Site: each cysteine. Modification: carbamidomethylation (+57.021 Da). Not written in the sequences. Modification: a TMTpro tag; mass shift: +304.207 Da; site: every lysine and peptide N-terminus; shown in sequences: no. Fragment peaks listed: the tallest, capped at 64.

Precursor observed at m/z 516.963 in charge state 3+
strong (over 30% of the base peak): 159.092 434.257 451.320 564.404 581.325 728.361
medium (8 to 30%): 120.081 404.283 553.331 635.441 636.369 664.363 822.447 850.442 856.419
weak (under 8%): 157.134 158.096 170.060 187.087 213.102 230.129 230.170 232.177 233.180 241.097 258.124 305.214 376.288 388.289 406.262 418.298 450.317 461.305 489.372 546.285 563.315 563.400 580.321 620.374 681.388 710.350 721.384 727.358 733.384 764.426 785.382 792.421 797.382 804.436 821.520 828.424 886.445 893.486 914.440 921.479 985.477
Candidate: EFM(ox)WALK - 99%
Calculated monoisotopic mass: 1547.8667 Da
Explained intensity: 82%
Bonds covered: 6 of 6
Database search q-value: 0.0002
Precursor neutral mass: 1547.867 Da
Order not fixed by the main ion series: none
Matched peaks: Imm-F 120.081 | Imm-W 159.092 | internal-WA-CO 230.129 | internal-WA 258.124 | tag ion 305.214 | a1 406.262 | b1 434.257 | y1 451.320 | a2 553.331 | b2-H2O 563.315 | y2 564.404 | b2 581.325 | y3 635.441 | b3-CH4SO 664.363 | b3-H2O 710.350 | b3 728.361 | y4 821.520 | b4-CH4SO 850.442 | a4 886.445 | b4 914.440 | b5-CH4SO 921.479 | b5 985.477

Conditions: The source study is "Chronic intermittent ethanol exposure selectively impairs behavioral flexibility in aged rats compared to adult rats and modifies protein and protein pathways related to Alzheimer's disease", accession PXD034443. Sample source (organism): Rattus norvegicus. Conditions of this sample: material: hippocampus; time: aged (70 weeks old at start); tmt mix: ethanol gavage and water gavage rats; fraction: 12. The digesting enzyme was trypsin. Acquisition was done on Q Exactive HF.